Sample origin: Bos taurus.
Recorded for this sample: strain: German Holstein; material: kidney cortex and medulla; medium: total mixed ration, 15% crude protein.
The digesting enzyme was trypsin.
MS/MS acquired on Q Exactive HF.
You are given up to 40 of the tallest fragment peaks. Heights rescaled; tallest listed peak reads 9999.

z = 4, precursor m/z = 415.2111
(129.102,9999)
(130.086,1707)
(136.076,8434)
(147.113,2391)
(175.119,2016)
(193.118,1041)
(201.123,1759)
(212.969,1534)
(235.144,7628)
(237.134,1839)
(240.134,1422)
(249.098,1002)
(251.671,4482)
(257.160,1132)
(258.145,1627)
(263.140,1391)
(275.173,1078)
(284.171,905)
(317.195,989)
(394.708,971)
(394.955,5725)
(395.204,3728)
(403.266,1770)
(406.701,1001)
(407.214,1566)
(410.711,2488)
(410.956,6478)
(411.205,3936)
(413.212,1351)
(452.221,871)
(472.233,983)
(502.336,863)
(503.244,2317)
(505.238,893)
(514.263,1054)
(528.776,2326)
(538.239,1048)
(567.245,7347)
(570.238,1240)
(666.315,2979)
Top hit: QEM(ox)HKDLEEVKQK (strong, 90%)
Monoisotopic mass: 1656.8141 Da
Precursor mass error: +0.7 ppm
Backbone bonds with an ion: 4 of 12
Protein match: Apolipoprotein A-I (APOA1, P15497)
Residues: 107-119
Residues whose order the peaks leave open: Q1-E9
Peak annotations: 129.10 [y1-H2O+] | 130.09 [y1-NH3+] | 147.11 [y1+] | 251.67 [y4++] | 257.16 [y2-H2O+] | 258.15 [y2-NH3+] | 275.17 [y2+] | 403.27 [y3+] | 410.71 [p-H2O++++] | 410.96 [p-NH3++++] | 411.21 [p-NH3++++ isotope] | 502.34 [y4+] | 570.24 [b9-NH3++]